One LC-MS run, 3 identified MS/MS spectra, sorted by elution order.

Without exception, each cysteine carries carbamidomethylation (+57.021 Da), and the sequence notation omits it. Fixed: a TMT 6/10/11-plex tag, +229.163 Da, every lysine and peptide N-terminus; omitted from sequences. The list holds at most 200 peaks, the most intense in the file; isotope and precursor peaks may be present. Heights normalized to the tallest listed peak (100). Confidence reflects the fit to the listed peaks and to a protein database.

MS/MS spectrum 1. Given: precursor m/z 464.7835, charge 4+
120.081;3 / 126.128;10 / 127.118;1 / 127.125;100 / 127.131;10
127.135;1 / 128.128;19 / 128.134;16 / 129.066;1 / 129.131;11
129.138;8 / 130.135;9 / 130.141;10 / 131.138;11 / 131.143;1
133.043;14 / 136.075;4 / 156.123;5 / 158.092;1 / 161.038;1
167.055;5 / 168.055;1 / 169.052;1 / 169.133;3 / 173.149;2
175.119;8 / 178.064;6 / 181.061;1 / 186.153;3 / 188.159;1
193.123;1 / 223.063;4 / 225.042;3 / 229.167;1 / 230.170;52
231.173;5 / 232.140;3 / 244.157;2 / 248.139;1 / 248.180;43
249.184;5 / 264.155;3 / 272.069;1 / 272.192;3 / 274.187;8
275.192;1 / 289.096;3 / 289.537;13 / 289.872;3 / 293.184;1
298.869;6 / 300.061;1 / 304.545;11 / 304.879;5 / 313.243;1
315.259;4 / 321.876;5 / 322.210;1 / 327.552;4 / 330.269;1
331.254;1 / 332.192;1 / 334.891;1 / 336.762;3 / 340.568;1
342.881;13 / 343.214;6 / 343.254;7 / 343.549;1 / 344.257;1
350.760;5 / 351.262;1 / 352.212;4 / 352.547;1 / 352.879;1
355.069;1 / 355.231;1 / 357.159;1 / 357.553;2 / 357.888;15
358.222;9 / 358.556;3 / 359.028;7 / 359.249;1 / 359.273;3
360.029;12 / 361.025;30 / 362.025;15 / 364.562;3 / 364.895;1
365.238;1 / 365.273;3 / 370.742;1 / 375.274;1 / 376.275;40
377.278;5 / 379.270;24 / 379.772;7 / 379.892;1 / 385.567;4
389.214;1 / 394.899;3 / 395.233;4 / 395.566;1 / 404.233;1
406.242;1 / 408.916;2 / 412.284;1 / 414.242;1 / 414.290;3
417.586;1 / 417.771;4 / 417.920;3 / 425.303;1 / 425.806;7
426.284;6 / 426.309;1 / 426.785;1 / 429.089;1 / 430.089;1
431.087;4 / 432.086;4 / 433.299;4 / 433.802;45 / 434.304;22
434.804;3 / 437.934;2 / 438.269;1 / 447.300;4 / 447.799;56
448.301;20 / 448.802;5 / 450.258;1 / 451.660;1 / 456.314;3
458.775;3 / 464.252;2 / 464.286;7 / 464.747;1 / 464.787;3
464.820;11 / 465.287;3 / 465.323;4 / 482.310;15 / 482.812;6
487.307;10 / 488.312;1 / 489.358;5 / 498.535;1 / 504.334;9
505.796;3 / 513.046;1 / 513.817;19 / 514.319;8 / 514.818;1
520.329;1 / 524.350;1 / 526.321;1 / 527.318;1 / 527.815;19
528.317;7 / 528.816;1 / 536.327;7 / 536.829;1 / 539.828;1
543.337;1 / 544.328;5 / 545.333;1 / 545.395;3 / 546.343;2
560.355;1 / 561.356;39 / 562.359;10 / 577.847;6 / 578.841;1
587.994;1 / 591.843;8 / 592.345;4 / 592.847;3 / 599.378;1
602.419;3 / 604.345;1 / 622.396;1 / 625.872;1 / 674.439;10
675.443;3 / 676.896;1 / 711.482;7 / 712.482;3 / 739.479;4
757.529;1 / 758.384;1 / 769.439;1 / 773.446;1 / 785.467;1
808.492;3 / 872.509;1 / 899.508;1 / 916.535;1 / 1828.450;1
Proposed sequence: LKGHCQLGQK
Probability correct: 99%
Also possible: none
Ion assignments: [(127.125, "reporter ion"), (447.799, "b4++"), (230.170, "tag ion"), (376.275, "y1"), (561.356, "y3"), (379.270, "b3++"), (448.301, "b4++ 13C"), (527.815, "b5++"), (128.128, "reporter ion"), (128.134, "reporter ion"), (133.043, "imm. C(cam)"), (131.138, "reporter ion"), (129.131, "reporter ion"), (126.128, "reporter ion"), (127.131, "reporter ion"), (674.439, "y4"), (562.359, "y3 13C"), (130.141, "reporter ion"), (487.307, "y2-NH3"), (130.135, "reporter ion"), (504.334, "y2"), (129.138, "reporter ion"), (591.843, "b6++"), (528.317, "b5++ 13C"), (379.772, "b3++ 13C"), (343.254, "b1"), (298.869, "b4+++"), (544.328, "y3-NH3"), (231.173, "tag ion 13C"), (377.278, "y1 13C"), (350.760, "b2++"), (448.802, "b4++ 13C2"), (592.345, "b6++ 13C"), (352.212, "b5+++"), (395.233, "b6+++ 13C"), (315.259, "a1"), (464.787, "precursor++++"), (675.443, "y4 13C"), (394.899, "b6+++"), (592.847, "b6++ 13C2"), (244.157, "y2-NH3++"), (528.816, "b5++ 13C2"), (545.333, "y3-NH3 13C"), (395.566, "b6+++ 13C2"), (359.249, "y1-NH3"), (352.547, "b5+++ 13C"), (785.467, "y5-NH3"), (344.257, "b1 13C"), (676.896, "b8++"), (351.262, "b2++ 13C"), (352.879, "b5+++ 13C2"), (488.312, "y2-NH3 13C"), (757.529, "b3"), (131.143, "reporter ion"), (127.135, "reporter ion")]

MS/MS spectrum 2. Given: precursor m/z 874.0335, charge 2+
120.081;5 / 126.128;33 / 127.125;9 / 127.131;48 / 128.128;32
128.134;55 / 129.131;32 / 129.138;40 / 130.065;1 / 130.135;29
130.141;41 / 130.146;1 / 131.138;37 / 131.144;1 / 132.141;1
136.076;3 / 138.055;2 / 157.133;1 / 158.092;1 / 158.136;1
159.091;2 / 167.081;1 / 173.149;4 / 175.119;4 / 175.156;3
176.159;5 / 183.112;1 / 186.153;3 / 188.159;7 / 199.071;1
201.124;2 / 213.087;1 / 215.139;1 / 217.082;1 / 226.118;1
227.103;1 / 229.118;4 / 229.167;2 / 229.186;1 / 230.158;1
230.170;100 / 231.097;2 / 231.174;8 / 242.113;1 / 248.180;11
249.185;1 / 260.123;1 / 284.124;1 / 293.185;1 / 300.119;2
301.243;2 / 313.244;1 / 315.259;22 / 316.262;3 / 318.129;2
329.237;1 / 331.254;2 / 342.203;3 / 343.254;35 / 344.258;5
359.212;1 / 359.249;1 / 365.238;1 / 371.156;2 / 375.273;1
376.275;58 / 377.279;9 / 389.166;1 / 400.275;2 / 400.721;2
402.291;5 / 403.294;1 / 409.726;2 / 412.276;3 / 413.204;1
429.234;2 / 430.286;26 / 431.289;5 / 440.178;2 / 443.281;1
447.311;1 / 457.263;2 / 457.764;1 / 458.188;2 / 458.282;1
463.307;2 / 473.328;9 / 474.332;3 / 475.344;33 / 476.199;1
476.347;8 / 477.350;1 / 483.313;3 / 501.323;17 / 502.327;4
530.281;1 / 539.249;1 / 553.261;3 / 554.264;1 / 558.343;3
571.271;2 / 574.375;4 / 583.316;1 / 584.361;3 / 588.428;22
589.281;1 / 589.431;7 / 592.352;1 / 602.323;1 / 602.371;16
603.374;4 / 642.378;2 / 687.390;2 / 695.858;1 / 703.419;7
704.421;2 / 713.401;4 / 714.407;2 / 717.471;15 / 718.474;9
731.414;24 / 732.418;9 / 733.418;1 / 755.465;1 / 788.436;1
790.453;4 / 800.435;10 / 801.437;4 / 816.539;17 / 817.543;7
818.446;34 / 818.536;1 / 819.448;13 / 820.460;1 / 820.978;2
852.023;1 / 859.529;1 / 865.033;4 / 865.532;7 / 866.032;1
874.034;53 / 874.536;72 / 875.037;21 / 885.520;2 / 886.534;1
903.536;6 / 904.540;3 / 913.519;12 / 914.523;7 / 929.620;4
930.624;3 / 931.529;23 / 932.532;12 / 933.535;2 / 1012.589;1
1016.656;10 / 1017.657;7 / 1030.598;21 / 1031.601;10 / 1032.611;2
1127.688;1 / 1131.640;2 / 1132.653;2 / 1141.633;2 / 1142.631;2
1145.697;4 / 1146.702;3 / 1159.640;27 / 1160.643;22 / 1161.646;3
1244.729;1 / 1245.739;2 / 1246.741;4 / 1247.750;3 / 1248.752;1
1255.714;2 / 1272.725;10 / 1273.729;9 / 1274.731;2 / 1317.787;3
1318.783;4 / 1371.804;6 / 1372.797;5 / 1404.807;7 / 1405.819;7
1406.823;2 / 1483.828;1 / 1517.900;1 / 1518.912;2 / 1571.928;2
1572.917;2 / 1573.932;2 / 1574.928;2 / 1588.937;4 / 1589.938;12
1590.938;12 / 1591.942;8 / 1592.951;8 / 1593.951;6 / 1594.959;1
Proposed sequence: LSATESIVEIVK
Probability correct: 99%
Also possible: none
Ion assignments: [(230.170, "tag ion"), (874.536, "precursor++ 13C"), (376.275, "y1"), (128.134, "reporter ion"), (874.034, "precursor++"), (127.131, "reporter ion"), (130.141, "reporter ion"), (129.138, "reporter ion"), (131.138, "reporter ion"), (343.254, "b1"), (818.446, "b6"), (126.128, "reporter ion"), (475.344, "y2"), (128.128, "reporter ion"), (129.131, "reporter ion"), (130.135, "reporter ion"), (1159.640, "b9"), (430.286, "b2"), (731.414, "b5"), (931.529, "b7"), (588.428, "y3"), (315.259, "a1"), (1160.643, "b9 13C"), (875.037, "precursor++ 13C2"), (1030.598, "b8"), (816.539, "y5"), (501.323, "b3"), (602.371, "b4"), (717.471, "y4"), (819.448, "b6 13C"), (913.519, "b7-H2O"), (932.532, "b7 13C"), (1016.656, "y7"), (1031.601, "b8 13C"), (800.435, "b6-H2O"), (1272.725, "b10"), (473.328, "a3"), (377.279, "y1 13C"), (1273.729, "b10 13C"), (127.125, "reporter ion"), (732.418, "b5 13C"), (718.474, "y4 13C"), (231.174, "tag ion 13C"), (476.347, "y2 13C"), (1404.807, "y11"), (1017.657, "y7 13C"), (865.532, "precursor-H2O++ 13C"), (703.419, "a5"), (817.543, "y5 13C"), (914.523, "b7-H2O 13C"), (1405.819, "y11 13C"), (589.431, "y3 13C"), (903.536, "a7"), (1371.804, "b11"), (402.291, "a2"), (1372.797, "b11 13C"), (431.289, "b2 13C"), (344.258, "b1 13C"), (801.437, "b6-H2O 13C"), (790.453, "a6"), (1246.741, "y9"), (713.401, "b5-H2O"), (865.033, "precursor-H2O++"), (502.327, "b3 13C"), (929.620, "y6"), (574.375, "a4"), (229.118, "internal VE"), (1318.783, "y10 13C"), (603.374, "b4 13C"), (1145.697, "y8"), (904.540, "a7 13C"), (342.203, "internal IVE"), (1161.646, "b9 13C2"), (930.624, "y6 13C"), (412.276, "b2-H2O"), (1317.787, "y10"), (584.361, "b4-H2O"), (316.262, "a1 13C"), (1247.750, "y9 13C"), (483.313, "b3-H2O"), (474.332, "a3 13C"), (1146.702, "y8 13C"), (1406.823, "y11 13C2"), (429.234, "internal ESIV"), (201.124, "internal SI"), (1131.640, "a9"), (1141.633, "b9-H2O"), (231.097, "internal TE"), (1142.631, "b9-H2O 13C"), (704.421, "a5 13C"), (300.119, "internal TES-H2O"), (1274.731, "b10 13C2"), (714.407, "b5-H2O 13C"), (933.535, "b7 13C2"), (1132.653, "a9 13C"), (318.129, "internal TES"), (1032.611, "b8 13C2"), (389.166, "internal SATE"), (359.249, "y1-NH3"), (199.071, "internal ES-H2O"), (130.146, "reporter ion"), (1244.729, "a10"), (132.141, "reporter ion 13C"), (242.113, "internal SAT-H2O"), (183.112, "internal SI-H2O"), (733.418, "b5 13C2"), (260.123, "internal SAT"), (131.144, "reporter ion"), (403.294, "a2 13C"), (1012.589, "b8-H2O"), (866.032, "precursor-H2O++ 13C2"), (1127.688, "y8-H2O"), (217.082, "internal ES"), (477.350, "y2 13C2"), (1248.752, "y9 13C2"), (213.087, "internal TE-H2O")]

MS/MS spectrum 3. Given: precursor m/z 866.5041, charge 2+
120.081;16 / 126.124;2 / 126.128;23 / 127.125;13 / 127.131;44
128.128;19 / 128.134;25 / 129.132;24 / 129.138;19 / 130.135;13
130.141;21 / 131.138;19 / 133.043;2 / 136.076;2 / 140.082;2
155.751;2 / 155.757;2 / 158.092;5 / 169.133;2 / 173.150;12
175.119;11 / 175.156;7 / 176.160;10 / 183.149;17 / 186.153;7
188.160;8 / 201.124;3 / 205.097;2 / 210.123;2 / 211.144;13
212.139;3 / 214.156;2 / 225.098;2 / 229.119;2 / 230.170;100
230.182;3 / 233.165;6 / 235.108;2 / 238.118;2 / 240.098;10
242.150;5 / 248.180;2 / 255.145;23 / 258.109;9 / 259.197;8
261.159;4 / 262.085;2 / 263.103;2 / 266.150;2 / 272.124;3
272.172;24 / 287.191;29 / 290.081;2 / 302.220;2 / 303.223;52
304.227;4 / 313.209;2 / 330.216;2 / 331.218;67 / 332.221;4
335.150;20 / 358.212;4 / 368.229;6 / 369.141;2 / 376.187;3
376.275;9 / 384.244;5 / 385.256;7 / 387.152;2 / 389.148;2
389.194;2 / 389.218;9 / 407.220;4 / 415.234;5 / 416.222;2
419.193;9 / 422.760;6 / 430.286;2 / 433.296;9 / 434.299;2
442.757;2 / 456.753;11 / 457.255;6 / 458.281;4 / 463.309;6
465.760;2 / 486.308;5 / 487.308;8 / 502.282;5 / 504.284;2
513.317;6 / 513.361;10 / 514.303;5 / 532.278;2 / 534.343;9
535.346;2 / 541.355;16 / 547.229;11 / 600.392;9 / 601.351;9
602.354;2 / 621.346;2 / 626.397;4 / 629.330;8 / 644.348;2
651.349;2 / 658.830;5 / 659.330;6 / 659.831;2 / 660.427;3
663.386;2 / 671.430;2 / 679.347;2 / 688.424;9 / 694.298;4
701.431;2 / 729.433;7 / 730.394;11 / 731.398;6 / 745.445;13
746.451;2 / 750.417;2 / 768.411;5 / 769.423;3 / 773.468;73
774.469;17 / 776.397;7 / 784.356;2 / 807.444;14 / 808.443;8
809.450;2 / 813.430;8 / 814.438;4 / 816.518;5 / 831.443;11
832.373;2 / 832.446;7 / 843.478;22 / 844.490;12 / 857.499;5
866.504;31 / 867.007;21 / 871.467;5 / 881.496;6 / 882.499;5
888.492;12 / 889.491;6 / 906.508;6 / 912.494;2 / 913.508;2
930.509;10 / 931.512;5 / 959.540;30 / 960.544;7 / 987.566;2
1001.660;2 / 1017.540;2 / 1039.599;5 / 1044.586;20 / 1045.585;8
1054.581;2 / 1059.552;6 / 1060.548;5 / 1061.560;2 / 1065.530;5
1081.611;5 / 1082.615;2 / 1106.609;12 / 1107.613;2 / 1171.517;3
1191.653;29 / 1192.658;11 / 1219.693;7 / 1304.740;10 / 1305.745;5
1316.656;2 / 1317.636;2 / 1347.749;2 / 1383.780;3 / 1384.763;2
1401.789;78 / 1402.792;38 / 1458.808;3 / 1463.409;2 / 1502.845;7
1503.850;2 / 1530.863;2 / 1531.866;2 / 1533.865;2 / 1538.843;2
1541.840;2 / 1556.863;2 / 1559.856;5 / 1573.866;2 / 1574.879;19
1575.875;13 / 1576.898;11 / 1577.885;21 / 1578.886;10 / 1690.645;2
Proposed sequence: TPLFGVDFLQLPR
Probability correct: 99%
Also possible: none
Ion assignments: [(230.170, "tag ion"), (1401.789, "y12"), (773.468, "y6"), (331.218, "b1"), (303.223, "a1"), (127.131, "reporter ion"), (1402.792, "y12 13C"), (866.504, "precursor++"), (959.540, "b7"), (1191.653, "y10"), (128.134, "reporter ion"), (272.172, "y2"), (129.132, "reporter ion"), (255.145, "y2-NH3"), (126.128, "reporter ion"), (867.007, "precursor++ 13C"), (130.141, "reporter ion"), (1044.586, "y9"), (131.138, "reporter ion"), (129.138, "reporter ion"), (128.128, "reporter ion"), (183.149, "internal PL-CO"), (774.469, "y6 13C"), (541.355, "b3"), (120.081, "imm. F"), (127.125, "reporter ion"), (130.135, "reporter ion"), (745.445, "b5"), (211.144, "internal PL"), (1106.609, "b8"), (888.492, "y7"), (175.119, "y1"), (1192.658, "y10 13C"), (1304.740, "y11"), (513.361, "a3"), (389.218, "internal FLQ"), (419.193, "internal FGVD"), (688.424, "b4"), (1045.585, "y9 13C"), (629.330, "internal PLFGVD"), (960.544, "b7 13C"), (1219.693, "b9"), (385.256, "y3"), (368.229, "y3-NH3"), (513.317, "y4"), (889.491, "y7 13C"), (233.165, "internal LF-CO"), (857.499, "precursor-H2O++"), (158.092, "y1-NH3"), (871.467, "y7-NH3"), (415.234, "internal PLFG"), (514.303, "internal PLFGV"), (242.150, "internal LQ"), (1305.745, "y11 13C"), (626.397, "y5"), (332.221, "b1 13C"), (358.212, "internal PLF"), (261.159, "internal LF"), (304.227, "a1 13C"), (660.427, "a4"), (376.187, "internal DFL"), (272.124, "internal GVD"), (1383.780, "y12-H2O"), (263.103, "internal DF"), (235.108, "internal DF-CO"), (746.451, "b5 13C"), (987.566, "y8"), (205.097, "internal FG"), (1347.749, "b10"), (1107.613, "b8 13C"), (214.156, "internal LQ-CO"), (1384.763, "y12-NH3"), (126.124, "reporter ion")]
Likely co-fragmented peptide: NSAVETVEQELLFVGSETGK, 3+, precursor 865.80. Ions: y1 376.275, y2 433.296, b3 502.282, y3 534.343, b4 601.351, y4 663.386, b5 730.394, y5 750.417, y6 807.444, b6 831.443, y7 906.508, b7 930.509, b8 1059.552, b10 1316.656

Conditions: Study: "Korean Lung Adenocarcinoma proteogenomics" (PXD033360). Sample source (organism): Homo sapiens. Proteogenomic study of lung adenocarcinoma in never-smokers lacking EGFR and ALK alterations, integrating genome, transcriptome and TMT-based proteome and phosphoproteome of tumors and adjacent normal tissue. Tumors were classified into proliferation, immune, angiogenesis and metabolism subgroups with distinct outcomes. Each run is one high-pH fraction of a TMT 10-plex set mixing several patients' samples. Sample details: material: lung tissue; clinical group: never-smoker lung adenocarcinoma without EGFR or ALK alteration; extract: tryptic peptides, high-pH reversed-phase fraction, global proteome; fraction: 2. Enzyme: trypsin. Instrument = Q Exactive; fragmentation = HCD.